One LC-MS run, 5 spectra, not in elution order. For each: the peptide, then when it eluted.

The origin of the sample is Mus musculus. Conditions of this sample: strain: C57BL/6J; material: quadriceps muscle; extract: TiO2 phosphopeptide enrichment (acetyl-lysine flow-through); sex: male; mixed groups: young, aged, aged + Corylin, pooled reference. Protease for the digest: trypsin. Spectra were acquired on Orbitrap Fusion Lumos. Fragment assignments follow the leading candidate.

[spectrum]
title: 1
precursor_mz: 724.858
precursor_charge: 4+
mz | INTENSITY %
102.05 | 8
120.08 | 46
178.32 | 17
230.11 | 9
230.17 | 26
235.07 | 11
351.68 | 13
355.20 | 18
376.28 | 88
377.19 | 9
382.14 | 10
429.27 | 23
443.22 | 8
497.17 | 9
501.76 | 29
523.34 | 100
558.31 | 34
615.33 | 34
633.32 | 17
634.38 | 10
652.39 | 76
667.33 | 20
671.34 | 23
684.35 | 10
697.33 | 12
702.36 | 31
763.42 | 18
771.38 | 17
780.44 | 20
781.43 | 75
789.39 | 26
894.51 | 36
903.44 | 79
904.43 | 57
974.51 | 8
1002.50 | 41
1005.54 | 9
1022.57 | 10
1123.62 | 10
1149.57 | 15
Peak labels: 376.28 = y1 | 523.34 = y2 | 652.39 = y3 | 781.43 = y4 | 894.51 = y5 | 1022.57 = y6 | 1123.62 = y7 | 429.27 = b3 | 558.31 = b4 | 615.33 = b5 | 702.36 = b6 | 789.39 = b7 | 903.44 = b8 | 1002.50 = b9 | 1149.57 = b10 | 634.38 = y3-18 | 763.42 = y4-18 | 1005.54 = y6-17 | 684.35 = b6-18 | 771.38 = b7-18 | 974.51 = a9 | 230.11 = QT internal | 235.07 = SM[Oxidation] internal | 382.14 = FSM[Oxidation] internal | 497.17 = SM[Oxidation]FD internal | 102.05 = E immonium | 120.08 = F immonium | 230.17 = whole tag
Best hit: [TMT6plex]-AGAEGSSNVFSM[Oxidation]FDQTQIQ[Deamidated]EFK[TMT6plex]
Estimated confidence: 95%
Next best: none in contention
Eluted at 71.5 min

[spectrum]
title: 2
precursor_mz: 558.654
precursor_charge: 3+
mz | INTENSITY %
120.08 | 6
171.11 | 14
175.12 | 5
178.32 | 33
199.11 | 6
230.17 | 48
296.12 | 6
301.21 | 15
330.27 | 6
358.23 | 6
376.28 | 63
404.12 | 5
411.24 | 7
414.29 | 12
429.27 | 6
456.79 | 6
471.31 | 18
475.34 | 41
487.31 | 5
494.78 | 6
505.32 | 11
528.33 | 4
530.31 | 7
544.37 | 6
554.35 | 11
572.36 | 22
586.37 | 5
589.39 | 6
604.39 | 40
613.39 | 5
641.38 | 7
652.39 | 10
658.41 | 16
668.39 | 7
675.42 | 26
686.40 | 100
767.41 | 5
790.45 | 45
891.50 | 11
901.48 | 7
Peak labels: 376.28 = y1 | 475.34 = y2 | 604.39 = y3 | 675.42 = y4 | 790.45 = y5 | 891.50 = y6 | 494.78 = y7^2+ | 301.21 = b1 | 414.29 = b2 | 471.31 = b3 | 572.36 = b4 | 686.40 = b5 | 586.37 = y3-18 | 554.35 = b4-18 | 668.39 = b5-18 | 544.37 = a4 | 658.41 = a5 | 171.11 = LG internal | 199.11 = PT internal | 230.17 = whole tag
Best hit: [TMT6plex]-ALGTNPTN[Deamidated]AEVK[TMT6plex]
Estimated confidence: 98%
Next best: none in contention
Eluted at 36.6 min

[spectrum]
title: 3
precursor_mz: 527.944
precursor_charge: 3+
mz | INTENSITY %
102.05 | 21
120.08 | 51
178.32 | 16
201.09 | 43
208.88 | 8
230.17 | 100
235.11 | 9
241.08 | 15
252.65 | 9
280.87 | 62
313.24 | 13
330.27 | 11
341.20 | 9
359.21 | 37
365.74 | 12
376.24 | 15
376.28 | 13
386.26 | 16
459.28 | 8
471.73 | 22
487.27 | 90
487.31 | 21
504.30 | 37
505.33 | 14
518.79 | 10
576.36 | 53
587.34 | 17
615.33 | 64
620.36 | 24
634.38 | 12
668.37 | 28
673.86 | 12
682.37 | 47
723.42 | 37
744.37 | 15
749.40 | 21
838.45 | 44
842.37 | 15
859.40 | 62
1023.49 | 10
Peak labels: 576.36 = y3 | 723.42 = y4 | 838.45 = y5 | 359.21 = b1 | 487.27 = b2 | 615.33 = b3 | 744.37 = b4 | 859.40 = b5 | 682.37 = b7^2+ | 201.09 = y2-18 | 842.37 = b5-17 | 673.86 = b7-17^2+ | 459.28 = a2 | 587.34 = a3 | 487.31 = K[TMT6plex]E internal | 505.33 = FK[TMT6plex] internal | 620.36 = DFK[TMT6plex] internal | 634.38 = FK[TMT6plex]E internal | 749.40 = EDFK[TMT6plex] internal | 102.05 = E immonium | 120.08 = F immonium | 230.17 = whole tag
Best hit: [TMT6plex]-EQQEDFK[TMT6plex]EA
Estimated confidence: 99%
Next best: none in contention
Eluted at 32.7 min

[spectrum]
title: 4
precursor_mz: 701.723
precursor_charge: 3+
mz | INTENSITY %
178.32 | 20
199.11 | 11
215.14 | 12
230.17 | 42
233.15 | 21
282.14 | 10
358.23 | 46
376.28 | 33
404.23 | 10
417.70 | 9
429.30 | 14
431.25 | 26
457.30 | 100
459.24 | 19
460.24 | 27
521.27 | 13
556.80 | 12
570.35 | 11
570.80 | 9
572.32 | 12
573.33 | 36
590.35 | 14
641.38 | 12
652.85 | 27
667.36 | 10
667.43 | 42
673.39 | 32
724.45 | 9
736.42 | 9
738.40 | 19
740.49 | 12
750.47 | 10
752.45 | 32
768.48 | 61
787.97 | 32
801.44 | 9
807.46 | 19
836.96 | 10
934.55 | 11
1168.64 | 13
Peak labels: 233.15 = y2 | 431.25 = y4 | 358.23 = b1 | 457.30 = b2 | 667.43 = b4 | 768.48 = b5 | 801.44 = b10^2+ | 836.96 = b11^2+ | 215.14 = y2-18 | 750.47 = b5-18 | 934.55 = b7-98 | 752.45 = b10-98^2+ | 787.97 = b11-98^2+ | 429.30 = a2 | 740.49 = a5 | 199.11 = TP internal | 570.35 = PK[TMT6plex]D internal | 641.38 = PK[TMT6plex]DA internal | 230.17 = whole tag
Best hit: [TMT6plex]-QVPLTPS[Phospho]PK[TMT6plex]DAPTTL
Estimated confidence: 98%
Next best: none in contention
Eluted at 57.4 min

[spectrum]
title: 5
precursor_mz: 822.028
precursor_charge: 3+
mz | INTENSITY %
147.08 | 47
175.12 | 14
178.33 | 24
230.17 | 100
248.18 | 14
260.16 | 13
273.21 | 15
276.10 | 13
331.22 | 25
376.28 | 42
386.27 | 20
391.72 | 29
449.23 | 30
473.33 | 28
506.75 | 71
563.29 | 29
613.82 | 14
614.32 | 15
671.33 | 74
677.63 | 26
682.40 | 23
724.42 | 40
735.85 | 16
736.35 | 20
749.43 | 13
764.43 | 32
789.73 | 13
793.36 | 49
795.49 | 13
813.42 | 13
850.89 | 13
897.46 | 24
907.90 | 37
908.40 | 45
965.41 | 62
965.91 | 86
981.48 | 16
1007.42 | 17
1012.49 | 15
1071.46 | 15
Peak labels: 147.08 = y1 | 260.16 = y2 | 386.27 = b1 | 391.72 = b5^2+ | 897.46 = b6 | 449.23 = b6^2+ | 1012.49 = b7 | 506.75 = b7^2+ | 563.29 = b8^2+ | 613.82 = b9^2+ | 671.33 = b10^2+ | 735.85 = b11^2+ | 793.36 = b12^2+ | 907.90 = b14^2+ | 965.41 = b15^2+ | 276.10 = M[Oxidation]Q internal | 230.17 = whole tag | 614.32 = b9^2+ isotope | 736.35 = b11^2+ isotope | 908.40 = b14^2+ isotope | 965.91 = b15^2+ isotope
Best hit: [TMT6plex]-RPSPDDDLTDEDNDDM[Oxidation]QLQ
Estimated confidence: 99%
Next best: none in contention
Eluted at 35.5 min